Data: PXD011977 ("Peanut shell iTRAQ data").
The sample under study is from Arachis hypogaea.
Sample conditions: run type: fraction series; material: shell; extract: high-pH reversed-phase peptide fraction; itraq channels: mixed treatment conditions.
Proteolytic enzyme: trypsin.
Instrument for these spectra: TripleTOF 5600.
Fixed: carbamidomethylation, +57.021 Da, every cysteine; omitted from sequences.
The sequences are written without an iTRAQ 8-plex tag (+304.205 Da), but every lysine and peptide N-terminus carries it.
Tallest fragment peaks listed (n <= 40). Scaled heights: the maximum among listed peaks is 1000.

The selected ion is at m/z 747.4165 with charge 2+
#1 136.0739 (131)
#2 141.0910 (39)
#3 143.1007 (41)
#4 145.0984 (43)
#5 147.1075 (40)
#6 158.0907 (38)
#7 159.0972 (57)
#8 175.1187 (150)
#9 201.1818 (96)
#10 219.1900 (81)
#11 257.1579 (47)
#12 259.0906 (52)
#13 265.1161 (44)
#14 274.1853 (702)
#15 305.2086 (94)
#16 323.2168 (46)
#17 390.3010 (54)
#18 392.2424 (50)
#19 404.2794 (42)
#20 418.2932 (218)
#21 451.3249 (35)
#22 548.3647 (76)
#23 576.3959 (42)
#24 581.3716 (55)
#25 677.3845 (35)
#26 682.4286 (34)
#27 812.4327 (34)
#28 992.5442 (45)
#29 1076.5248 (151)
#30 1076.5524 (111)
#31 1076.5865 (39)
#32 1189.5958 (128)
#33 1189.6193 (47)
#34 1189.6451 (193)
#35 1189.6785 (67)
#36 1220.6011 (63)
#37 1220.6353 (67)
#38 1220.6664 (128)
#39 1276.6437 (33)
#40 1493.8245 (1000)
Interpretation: LYTYFLDVR (confidence 0.99)
Modifications: only the fixed ones
Monoisotopic mass: 1492.8233 Da
Mass error: -3.2 ppm
Explained intensity: 60%
Order not fixed by the main ion series: Y4-F5, L6-D7
Marked peaks: 175.1187 [y1], 274.1853 [y2], 812.4327 [y6], 1076.5524 [y8], 418.2932 [b1], 581.3716 [b2], 992.5442 [b5], 1220.6353 [b7], 158.0907 [y1-17], 257.1579 [y2-17], 390.3010 [a1], 1493.8245 [parent], 136.0739 [imm Y]